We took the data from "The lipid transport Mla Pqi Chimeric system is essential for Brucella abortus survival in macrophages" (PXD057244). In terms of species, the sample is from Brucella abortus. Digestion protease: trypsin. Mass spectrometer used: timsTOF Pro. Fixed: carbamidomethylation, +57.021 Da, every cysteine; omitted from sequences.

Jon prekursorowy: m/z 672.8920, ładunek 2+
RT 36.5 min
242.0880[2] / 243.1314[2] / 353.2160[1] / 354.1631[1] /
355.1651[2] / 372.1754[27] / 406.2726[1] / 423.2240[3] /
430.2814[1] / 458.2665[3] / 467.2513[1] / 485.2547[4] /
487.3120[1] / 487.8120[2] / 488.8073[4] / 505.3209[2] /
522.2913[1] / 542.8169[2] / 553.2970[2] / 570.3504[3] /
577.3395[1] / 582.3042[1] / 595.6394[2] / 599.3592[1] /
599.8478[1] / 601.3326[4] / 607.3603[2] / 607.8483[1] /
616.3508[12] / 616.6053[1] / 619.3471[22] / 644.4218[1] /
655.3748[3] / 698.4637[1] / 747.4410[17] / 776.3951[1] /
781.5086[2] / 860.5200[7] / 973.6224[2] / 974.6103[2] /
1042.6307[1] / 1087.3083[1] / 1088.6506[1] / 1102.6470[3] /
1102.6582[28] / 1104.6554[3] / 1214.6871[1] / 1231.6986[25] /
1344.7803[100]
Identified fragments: 423.2240 [y3+ +FEK]; 522.2913 [y4+ +V]; 619.3471 [y5+ +P]; 747.4410 [y6+ +K]; 860.5200 [y7+ +L]; 973.6224 [y8+ +L]; 487.3120 [y8++]; 1102.6470 [y9+ +E]; 1231.6986 [y10+ +E]; 616.3508 [y10++]; 243.1314 [b2+ +IE]; 372.1754 [b3+ +E]; 485.2547 [b4+ +L]; 599.8478 [b10++]; 601.3326 [y5-H2O+]; 542.8169 [y9-H2O++]; 1214.6871 [y10-NH3+]; 607.8483 [y10-NH3++]; 354.1631 [b3-H2O+]; 467.2513 [b4-H2O+]; 1344.7803 [precursor+]; 487.8120 [y8++ M+1]
Best match: IEELLKPVFEK - near certain, 99%
Formula: C64H105N13O18 | Share of listed intensity explained: 77% | Protein: ABC transporter, periplasmic substrate-binding protein, hypothetical (BruAb1_0220, Q57FF5) | Protein's organism: Brucella abortus | Observed mass: 1343.769 Da | Order taken from the database: F9-E10